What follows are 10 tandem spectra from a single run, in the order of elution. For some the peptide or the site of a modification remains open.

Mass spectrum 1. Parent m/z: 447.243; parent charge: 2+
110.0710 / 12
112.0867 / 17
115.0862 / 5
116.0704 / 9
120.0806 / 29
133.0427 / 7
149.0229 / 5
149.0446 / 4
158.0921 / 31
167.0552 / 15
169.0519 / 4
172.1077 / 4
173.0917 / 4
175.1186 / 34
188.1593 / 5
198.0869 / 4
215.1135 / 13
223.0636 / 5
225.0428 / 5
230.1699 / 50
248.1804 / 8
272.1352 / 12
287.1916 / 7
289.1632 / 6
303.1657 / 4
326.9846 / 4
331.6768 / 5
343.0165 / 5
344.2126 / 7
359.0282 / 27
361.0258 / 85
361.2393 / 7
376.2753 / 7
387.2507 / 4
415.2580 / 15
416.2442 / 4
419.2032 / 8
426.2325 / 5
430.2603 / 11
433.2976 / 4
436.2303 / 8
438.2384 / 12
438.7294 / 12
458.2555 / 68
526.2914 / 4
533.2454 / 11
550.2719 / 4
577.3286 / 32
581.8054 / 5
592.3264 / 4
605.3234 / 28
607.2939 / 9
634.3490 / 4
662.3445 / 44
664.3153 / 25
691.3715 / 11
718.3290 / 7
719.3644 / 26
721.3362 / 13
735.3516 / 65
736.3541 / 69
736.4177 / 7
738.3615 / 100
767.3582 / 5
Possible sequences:
  (tmt)-GGNFGGR [85%]
Calculated monoisotopic mass: 892.4718 Da
Share of listed intensity explained: 46%
Cleavages seen: 6 of 6
Peak annotations:
ion	m/z
imm R-17	112.0867
imm F	120.0806
y1-17	158.0921
y1	175.1186
y2-17	215.1135
whole tag	230.1699
y3-17	272.1352
b1	287.1916
y3	289.1632
b2	344.2126
y4-17	419.2032
a3	430.2603
y4	436.2303
parent-18(2+)	438.2384
parent-17(2+)	438.7294
b3	458.2555
y5-17	533.2454
y5	550.2719
a4	577.3286
b4	605.3234
y6	607.2939
a5	634.3490
b5	662.3445
a6	691.3715
b6	719.3644

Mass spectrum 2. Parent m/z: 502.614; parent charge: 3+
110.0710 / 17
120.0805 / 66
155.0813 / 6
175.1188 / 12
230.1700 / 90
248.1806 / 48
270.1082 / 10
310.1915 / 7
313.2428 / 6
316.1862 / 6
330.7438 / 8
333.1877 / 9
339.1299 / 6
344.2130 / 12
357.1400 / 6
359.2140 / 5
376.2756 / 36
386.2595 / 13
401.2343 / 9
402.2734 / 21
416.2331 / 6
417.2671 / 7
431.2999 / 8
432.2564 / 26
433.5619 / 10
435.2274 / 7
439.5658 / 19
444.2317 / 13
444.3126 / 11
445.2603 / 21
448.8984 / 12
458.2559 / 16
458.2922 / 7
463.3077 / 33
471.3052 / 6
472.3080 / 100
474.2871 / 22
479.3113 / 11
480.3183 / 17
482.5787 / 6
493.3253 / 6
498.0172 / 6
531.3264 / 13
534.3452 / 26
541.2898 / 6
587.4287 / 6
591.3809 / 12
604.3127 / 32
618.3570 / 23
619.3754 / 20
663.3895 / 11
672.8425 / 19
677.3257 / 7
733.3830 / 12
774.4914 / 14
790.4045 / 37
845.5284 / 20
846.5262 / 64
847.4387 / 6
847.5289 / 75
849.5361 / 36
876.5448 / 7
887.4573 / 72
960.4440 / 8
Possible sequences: no peptide assigned

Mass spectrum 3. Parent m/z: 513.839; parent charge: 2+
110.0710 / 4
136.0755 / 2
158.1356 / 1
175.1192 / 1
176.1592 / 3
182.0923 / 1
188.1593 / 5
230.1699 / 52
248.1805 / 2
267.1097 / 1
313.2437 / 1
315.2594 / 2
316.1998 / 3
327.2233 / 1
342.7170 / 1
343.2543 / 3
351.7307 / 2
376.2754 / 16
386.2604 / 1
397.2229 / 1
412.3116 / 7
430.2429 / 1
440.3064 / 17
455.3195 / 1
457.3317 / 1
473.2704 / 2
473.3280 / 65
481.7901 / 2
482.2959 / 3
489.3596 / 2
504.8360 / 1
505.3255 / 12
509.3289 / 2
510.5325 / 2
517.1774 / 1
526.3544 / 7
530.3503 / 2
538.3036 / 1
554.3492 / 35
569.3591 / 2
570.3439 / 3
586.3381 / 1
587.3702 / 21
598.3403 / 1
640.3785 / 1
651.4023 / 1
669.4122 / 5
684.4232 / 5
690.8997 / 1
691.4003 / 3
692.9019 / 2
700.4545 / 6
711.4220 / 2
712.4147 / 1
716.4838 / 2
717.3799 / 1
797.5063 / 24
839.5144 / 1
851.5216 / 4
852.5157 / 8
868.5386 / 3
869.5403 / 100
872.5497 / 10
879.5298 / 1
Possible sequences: unassigned

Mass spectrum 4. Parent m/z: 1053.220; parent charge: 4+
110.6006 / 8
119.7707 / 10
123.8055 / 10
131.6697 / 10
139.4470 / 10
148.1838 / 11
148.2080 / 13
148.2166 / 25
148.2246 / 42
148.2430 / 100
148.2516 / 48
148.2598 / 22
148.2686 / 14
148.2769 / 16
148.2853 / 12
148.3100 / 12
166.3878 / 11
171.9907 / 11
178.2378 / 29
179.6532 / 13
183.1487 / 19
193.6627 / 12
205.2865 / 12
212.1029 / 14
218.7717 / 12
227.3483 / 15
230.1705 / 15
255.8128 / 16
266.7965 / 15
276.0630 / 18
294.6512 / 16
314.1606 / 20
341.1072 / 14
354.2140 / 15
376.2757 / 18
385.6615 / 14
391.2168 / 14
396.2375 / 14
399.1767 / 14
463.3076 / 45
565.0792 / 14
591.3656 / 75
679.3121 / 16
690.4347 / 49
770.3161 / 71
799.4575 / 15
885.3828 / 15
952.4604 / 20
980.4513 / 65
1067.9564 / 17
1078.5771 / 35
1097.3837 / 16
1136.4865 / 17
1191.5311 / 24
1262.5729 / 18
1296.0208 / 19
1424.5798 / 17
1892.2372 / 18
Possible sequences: no confident match

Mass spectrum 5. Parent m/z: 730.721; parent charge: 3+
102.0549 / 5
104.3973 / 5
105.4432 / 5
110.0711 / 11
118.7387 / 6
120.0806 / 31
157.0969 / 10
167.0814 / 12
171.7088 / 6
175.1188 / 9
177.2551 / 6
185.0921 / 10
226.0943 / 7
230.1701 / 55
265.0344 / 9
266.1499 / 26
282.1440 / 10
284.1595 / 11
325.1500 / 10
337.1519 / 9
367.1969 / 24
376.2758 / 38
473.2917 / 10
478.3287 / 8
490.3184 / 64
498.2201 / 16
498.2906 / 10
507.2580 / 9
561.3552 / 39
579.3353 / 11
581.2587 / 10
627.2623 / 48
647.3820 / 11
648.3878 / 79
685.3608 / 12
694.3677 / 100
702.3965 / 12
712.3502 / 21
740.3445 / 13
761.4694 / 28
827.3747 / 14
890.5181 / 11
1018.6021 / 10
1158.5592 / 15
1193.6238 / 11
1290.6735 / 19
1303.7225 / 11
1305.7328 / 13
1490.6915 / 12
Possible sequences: no confident match

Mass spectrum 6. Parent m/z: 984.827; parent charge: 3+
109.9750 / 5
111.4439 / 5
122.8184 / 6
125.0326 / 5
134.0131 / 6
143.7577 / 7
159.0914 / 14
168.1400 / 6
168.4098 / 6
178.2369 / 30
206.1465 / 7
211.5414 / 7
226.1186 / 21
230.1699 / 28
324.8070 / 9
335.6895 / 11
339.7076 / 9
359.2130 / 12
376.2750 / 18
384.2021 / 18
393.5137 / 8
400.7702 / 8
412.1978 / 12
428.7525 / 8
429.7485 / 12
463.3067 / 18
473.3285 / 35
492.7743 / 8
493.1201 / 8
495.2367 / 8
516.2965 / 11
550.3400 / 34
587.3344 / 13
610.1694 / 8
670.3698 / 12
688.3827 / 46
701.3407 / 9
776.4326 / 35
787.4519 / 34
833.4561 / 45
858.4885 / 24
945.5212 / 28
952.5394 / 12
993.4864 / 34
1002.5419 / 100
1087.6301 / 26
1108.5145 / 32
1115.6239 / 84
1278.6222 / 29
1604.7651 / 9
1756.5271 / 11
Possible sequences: no reliable match

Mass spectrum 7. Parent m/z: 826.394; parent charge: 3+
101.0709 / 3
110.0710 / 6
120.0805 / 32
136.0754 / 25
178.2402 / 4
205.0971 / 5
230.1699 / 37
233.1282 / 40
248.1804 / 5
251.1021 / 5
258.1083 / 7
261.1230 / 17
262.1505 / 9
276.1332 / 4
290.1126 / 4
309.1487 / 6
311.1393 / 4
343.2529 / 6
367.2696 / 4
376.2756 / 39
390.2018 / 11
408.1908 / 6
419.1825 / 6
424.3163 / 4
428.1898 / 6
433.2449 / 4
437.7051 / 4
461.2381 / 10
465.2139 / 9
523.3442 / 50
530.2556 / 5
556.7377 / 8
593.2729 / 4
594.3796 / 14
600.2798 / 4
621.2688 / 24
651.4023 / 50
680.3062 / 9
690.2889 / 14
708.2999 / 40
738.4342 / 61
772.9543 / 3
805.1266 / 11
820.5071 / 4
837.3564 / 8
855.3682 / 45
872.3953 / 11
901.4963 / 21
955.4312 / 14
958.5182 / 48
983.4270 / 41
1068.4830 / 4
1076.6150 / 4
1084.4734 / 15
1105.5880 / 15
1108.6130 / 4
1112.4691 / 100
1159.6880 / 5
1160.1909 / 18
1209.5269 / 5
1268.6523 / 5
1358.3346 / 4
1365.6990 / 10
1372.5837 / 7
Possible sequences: unknown

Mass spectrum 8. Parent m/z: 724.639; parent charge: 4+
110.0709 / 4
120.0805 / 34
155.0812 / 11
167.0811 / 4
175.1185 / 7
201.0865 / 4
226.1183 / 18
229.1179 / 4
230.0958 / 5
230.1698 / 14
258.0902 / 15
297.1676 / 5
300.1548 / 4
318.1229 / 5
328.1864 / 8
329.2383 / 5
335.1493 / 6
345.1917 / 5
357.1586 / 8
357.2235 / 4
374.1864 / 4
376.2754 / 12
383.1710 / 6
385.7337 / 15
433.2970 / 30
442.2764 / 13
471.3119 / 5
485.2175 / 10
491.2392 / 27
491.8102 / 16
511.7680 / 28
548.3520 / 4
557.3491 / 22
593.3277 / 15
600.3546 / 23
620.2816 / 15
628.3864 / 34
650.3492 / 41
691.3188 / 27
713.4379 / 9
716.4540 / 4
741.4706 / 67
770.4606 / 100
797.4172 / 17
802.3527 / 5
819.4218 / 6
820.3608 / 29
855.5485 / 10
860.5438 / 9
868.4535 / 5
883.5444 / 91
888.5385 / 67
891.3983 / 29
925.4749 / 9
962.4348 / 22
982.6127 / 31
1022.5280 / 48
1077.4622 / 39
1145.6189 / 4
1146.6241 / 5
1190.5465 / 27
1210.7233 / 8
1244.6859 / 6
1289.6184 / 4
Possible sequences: not identified
Some peaks fit a peptide that may have been co-isolated: (tmt)-GLAELGLVLDAAEAEGVC(cam)R, charge 3, m/z 724.72; its peaks: y1 175.1185, y2 335.1493, b3 471.3119, y4 491.2392, b4 600.3546, y5 620.2816, y6 691.3188, b5 713.4379, b6 770.4606, y7 820.3608, b7 883.5444, y8 891.3983, y9 962.4348, b8 982.6127, y10 1077.4622, y11 1190.5465, b10 1210.7233, y12 1289.6184

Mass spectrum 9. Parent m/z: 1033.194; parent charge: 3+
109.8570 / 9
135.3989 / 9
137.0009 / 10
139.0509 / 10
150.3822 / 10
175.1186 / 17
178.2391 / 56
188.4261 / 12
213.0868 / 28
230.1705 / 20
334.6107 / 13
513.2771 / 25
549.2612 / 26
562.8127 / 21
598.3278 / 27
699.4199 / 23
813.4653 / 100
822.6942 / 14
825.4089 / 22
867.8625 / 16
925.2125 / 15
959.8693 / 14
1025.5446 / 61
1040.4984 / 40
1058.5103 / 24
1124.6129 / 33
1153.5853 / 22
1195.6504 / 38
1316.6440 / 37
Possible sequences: unassigned

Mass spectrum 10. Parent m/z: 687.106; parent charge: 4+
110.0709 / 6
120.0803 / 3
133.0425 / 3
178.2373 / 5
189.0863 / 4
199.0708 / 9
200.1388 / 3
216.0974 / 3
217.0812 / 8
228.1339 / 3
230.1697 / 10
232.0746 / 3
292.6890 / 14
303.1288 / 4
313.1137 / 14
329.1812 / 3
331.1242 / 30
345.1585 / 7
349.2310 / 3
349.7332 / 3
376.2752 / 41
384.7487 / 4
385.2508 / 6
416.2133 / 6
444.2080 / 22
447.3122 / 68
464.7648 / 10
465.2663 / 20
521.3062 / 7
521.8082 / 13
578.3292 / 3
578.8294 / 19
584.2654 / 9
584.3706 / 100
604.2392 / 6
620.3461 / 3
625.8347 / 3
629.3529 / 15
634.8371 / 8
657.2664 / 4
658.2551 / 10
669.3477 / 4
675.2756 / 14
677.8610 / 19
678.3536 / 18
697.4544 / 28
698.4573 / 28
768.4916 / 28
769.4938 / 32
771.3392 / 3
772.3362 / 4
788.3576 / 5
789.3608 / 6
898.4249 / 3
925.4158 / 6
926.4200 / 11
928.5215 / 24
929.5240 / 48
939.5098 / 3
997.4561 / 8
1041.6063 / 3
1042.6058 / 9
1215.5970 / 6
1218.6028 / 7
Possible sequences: no confident match

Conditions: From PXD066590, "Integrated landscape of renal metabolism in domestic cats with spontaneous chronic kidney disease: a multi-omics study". The sample originates from Felis catus. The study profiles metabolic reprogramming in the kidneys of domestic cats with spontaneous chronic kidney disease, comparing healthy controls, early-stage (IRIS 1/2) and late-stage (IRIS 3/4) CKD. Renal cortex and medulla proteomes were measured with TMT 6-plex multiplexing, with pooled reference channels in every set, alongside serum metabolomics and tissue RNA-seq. The sample: material: kidney medulla. For digestion, trypsin was used. MS/MS acquired on Orbitrap Fusion Lumos.